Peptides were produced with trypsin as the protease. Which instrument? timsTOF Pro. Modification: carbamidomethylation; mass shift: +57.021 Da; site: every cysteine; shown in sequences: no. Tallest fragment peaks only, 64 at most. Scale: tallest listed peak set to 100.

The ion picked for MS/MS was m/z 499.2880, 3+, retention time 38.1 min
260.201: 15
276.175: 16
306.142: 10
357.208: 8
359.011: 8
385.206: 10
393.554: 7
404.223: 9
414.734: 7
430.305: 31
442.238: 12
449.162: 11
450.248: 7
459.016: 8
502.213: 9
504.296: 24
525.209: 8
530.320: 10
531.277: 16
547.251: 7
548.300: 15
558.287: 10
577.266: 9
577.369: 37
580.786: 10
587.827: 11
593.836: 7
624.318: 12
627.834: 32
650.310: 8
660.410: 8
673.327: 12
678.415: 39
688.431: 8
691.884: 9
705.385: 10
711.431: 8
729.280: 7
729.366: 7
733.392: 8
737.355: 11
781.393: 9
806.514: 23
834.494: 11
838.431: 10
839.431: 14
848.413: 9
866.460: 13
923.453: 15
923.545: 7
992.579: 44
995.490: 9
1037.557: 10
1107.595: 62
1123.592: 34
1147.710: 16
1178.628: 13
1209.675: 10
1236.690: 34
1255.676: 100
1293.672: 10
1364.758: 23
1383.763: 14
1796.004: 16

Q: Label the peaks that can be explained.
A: y(2) = 260.201 | TFG internal = 306.142 | y(4) = 430.305 | b(5)-NH3 = 558.287 | y(5) = 577.369 | y(11)++ = 627.834 | y(6)-H2O = 660.410 | b(6)-NH3 = 673.327 | y(6) = 678.415 | y(12)++ = 691.884 | y(7) = 806.514 | y(9) = 992.579 | y(10) = 1107.595 | b(10) = 1123.592 | y(12)-H2O = 1364.758

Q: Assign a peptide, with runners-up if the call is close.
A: LKFDADKTFGLLK (0.99)

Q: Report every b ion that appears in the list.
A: b10.

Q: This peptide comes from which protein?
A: Prokaryotic RING finger family 4 (SAMN05444388_102283, A0A1M5IXD0), residues 366 to 378.

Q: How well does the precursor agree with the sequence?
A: Theoretical m/z = 499.2888, thus error = -1.6 ppm.

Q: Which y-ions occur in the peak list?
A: y2, y4, y5, y6, y7, y9, y10, y11 and y12.